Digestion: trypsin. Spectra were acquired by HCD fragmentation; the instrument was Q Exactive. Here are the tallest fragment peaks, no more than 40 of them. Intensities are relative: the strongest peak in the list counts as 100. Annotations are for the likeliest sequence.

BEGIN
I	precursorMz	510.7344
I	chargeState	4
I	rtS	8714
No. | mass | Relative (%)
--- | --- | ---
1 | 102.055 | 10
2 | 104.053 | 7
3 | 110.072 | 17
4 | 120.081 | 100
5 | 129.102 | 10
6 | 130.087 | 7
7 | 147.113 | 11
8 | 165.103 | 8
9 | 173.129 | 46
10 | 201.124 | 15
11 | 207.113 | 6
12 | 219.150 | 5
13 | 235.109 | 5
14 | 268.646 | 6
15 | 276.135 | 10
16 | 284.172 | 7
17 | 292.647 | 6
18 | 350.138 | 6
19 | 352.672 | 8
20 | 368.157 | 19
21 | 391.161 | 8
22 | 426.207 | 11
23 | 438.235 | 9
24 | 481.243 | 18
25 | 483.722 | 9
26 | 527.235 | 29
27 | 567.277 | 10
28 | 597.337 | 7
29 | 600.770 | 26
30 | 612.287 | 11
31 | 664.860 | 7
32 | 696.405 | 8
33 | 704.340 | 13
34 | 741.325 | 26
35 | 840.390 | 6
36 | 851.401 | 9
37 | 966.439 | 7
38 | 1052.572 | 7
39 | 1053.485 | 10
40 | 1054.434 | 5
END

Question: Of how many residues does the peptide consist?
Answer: 17 residues.

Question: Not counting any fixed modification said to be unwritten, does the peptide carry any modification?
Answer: No.

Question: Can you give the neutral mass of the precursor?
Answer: Take the m/z, subtract 1.00728, multiply what remains by 4, and you get 2038.908 Da.

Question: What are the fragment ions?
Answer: imm E (102.055), imm M (104.053), imm H (110.072), imm F (120.081), y1-H2O (129.102), y1-NH3 (130.087), y1 (147.113), FS-CO internal (207.113), FS internal (235.109), y6^2 (352.672), b3 (368.157), y7^2 (426.207), y4 (438.235), b4 (481.243), y8^2 (483.722), y9^2 (527.235), y5 (567.277), y10^2 (600.770), b5 (612.287), y6 (704.340), b6 (741.325), b7 (840.390), y7 (851.401), y8 (966.439)

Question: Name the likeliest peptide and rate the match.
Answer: TEHLMEVFSDFHESGFK
Probability correct: 0.99

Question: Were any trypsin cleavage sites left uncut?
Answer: There are none.